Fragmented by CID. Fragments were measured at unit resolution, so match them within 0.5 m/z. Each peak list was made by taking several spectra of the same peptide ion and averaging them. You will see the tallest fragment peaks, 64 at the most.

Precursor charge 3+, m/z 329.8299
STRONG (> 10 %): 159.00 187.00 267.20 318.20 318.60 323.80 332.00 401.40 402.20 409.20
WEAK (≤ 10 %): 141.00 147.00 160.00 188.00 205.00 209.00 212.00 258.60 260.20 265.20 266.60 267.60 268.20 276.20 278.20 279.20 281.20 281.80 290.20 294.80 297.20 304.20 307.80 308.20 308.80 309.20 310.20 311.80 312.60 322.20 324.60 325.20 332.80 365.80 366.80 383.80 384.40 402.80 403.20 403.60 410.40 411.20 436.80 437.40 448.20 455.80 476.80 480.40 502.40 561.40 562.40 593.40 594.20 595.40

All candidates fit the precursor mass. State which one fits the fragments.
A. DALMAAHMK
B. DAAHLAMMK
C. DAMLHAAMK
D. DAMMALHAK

Answer: B, DAAHLAMMK.

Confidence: 99%
Fragment annotation: 278.20 -> y2; 409.20 -> y3; 593.40 -> y5; 297.20 -> y5^2+; 365.80 -> y6^2+; 401.40 -> y7^2+; 436.80 -> y8^2+; 187.00 -> b2; 290.20 -> b6^2+; 159.00 -> a2; 323.80 -> parent-H2O^3+; 410.40 -> y3 13C